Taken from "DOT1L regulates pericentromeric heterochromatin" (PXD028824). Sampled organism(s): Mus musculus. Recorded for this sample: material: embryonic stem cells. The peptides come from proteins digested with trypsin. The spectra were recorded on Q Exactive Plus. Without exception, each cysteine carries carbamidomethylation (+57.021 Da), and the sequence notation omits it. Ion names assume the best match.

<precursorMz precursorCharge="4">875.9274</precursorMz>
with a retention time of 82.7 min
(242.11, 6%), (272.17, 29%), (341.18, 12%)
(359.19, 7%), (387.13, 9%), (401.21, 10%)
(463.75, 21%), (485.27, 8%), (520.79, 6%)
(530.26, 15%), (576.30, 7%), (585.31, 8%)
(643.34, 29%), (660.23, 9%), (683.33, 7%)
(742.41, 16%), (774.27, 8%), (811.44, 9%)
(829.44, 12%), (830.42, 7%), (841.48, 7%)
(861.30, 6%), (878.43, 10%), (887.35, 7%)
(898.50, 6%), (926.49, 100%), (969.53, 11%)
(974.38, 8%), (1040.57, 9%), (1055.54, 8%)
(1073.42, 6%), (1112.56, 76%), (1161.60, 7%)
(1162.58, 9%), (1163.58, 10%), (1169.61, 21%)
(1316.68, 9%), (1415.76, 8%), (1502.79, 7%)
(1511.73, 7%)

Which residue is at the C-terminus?
R (arginine).

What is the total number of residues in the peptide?
The peptide has 34 residues.

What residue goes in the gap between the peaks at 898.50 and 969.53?
They sit 71.03 apart, and that matches alanine (A) (residue mass 71.04).

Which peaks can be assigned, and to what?
272.17 is y2 +PR; 401.21 is y3 +E; 530.26 is y4 +E; 643.34 is y5 +L; 829.44 is y7 +SV; 926.49 is y8 +P; 463.75 is y8(2+); 1055.54 is y9 +E; 1112.56 is y10 +G; 1511.73 is y14; 359.19 is b4; 742.41 is b8; 841.48 is b9 +V; 898.50 is b10 +G; 969.53 is b11 +A; 485.27 is b11(2+); 1040.57 is b12 +A; 520.79 is b12(2+); 1169.61 is b13 +E; 585.31 is b13(2+); 1316.68 is b14 +F; 1415.76 is b15 +V; 1502.79 is b16 +S; 242.11 is b3-H2O; 341.18 is b4-H2O; 576.30 is b13-H2O(2+); 387.13 is internal PCE; 660.23 is internal PCETGD

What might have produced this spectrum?
SATVKPGTVGAAEFVSPCETGDNIGEPSVLEEPR
Probability: 0.99